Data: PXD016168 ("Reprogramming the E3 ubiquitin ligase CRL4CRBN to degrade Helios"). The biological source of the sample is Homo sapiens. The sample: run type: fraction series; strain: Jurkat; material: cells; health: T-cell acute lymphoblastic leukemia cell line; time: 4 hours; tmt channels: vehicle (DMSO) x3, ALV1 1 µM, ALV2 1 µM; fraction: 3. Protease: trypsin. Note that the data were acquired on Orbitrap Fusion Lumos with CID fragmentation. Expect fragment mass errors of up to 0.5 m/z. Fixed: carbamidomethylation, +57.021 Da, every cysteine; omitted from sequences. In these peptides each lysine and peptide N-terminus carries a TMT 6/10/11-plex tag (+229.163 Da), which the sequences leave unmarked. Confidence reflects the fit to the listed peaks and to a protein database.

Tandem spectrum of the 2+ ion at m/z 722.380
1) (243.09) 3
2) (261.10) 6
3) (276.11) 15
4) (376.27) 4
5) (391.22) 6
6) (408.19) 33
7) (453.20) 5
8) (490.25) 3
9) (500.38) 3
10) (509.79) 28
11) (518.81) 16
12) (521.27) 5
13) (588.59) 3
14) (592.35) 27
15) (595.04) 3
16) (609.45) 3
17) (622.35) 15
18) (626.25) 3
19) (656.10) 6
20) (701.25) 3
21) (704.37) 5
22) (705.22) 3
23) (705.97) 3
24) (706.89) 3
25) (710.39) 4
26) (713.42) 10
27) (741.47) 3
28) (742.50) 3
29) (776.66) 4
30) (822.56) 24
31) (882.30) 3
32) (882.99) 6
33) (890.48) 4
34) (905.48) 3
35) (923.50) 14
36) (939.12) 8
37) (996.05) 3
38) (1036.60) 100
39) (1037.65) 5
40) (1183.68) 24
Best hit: IGCYVTIFQN (probable)
Share of listed intensity explained: 60%
Cleavages seen: 4 of 9
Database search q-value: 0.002
Source protein: Bridging integrator 2 (BIN2, Q9UBW5)
Protein positions: 203-212
Species: Homo sapiens
Measured neutral mass: 1442.745 Da
Residues whose order the peaks leave open: I1-V5, Q9-N10
Fragment ions: [(261.10, "y_2"), (408.19, "y_3"), (521.27, "y_4"), (622.35, "y_5"), (822.56, "b_5"), (923.50, "b_6"), (1036.60, "b_7"), (1183.68, "b_8"), (243.09, "y_2-H2O"), (391.22, "y_3-NH3"), (704.37, "y_6-NH3"), (905.48, "b_6-H2O"), (713.42, "precursor-H2O++"), (1037.65, "b_7 M+1")]